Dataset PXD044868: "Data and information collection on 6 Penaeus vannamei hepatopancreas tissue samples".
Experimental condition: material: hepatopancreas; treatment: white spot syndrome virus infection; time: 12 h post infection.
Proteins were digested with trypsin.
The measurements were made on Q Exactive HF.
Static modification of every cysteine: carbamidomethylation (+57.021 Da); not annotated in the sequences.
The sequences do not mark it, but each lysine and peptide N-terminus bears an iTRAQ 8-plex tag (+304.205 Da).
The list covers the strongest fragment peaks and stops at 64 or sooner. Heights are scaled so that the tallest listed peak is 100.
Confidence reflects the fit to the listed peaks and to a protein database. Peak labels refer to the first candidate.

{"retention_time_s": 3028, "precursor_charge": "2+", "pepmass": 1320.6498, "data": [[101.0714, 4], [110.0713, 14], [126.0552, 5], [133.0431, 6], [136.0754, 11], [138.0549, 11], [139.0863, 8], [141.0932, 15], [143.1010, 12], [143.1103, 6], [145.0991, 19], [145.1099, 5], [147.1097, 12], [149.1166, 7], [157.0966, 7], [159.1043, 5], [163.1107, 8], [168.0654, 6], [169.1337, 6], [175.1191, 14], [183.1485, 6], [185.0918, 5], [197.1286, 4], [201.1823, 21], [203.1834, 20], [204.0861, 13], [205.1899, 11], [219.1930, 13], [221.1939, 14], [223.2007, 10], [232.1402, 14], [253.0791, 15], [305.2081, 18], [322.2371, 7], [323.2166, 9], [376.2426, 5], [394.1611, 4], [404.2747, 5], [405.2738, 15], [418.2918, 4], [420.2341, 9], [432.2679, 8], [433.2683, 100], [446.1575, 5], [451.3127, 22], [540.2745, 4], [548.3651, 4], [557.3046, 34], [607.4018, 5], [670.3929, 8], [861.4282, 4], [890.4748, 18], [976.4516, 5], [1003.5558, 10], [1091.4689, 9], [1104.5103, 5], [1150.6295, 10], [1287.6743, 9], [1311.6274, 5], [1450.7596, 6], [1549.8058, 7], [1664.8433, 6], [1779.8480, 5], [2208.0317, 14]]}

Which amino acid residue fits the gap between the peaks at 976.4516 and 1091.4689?
The interval measures 115.0173 and matches aspartate (D), residue mass 115.0269.

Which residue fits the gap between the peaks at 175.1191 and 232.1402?
The residue mass of glycine (G) is 57.0215, which matches the gap of 57.0211.

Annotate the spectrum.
[(175.1191, "y1"), (232.1402, "y2"), (557.3046, "y5"), (670.3929, "y6"), (890.4748, "y8"), (1003.5558, "y9"), (1150.6295, "y10"), (1287.6743, "y11"), (1450.7596, "y12"), (1549.8058, "y13"), (1664.8433, "y14"), (1779.8480, "y15"), (2208.0317, "y19"), (1104.5103, "y19^2"), (433.2683, "b1"), (861.4282, "b5"), (976.4516, "b6"), (1091.4689, "b7"), (540.2745, "y5-NH3"), (405.2738, "a1"), (1311.6274, "precursor-H2O^2"), (157.0966, "int PS-CO"), (169.1337, "int PV-CO"), (185.0918, "int PS"), (197.1286, "int PV"), (101.0714, "immonium Q"), (110.0713, "immonium H"), (136.0754, "immonium Y")]

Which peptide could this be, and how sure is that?
QPSEDDDVYHFIGYIPVEGR
Match probability: 0.99
Also possible: none found

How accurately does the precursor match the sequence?
By calculation the m/z is 1320.6478, which means an error of +1.5 ppm.